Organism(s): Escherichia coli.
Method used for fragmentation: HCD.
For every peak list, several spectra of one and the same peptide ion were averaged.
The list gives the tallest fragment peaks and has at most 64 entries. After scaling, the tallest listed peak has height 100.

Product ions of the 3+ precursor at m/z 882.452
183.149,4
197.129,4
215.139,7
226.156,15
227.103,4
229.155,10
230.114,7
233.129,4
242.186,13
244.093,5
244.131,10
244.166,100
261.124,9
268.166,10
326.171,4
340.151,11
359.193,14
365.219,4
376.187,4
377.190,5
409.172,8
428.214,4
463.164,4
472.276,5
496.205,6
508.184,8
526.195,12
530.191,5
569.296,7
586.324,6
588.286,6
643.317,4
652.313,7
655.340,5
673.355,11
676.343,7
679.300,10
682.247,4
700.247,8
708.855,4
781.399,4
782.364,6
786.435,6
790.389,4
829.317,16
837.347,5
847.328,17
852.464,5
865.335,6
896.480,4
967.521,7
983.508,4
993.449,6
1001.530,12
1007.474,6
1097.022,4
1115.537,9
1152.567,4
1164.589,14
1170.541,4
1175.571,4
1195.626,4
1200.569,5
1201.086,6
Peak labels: 244.166 y2 +PK, 359.193 y3 +D, 472.276 y4 +L, 586.324 y5 +N, 673.355 y6 +S, 786.435 y7 +L, 1001.530 y9 +SQ, 896.480 b9, 967.521 b10 +A, 1195.626 b12 +LD, 226.156 y2-H2O, 569.296 y5-NH3, 655.340 y6-H2O, 983.508 y9-H2O, 268.166 b3-H2O, 326.171 int LDP, 409.172 int LY[Nitro]S, 428.214 int ALDQ
Candidate: ATLKPEGQAALDQLY[Nitro]SQLSNLDPK 0.90
PTMs: nitration on Y15 | Elemental formula: C114H185N31O41 | Calculated mass: 2644.3344 Da | Explained intensity: 42% | Backbone bonds with an ion: 10 of 23 | Order not shown by the fragments: A1-A9, L11-D12, Q13-Y15, S16-Q17, P23-K24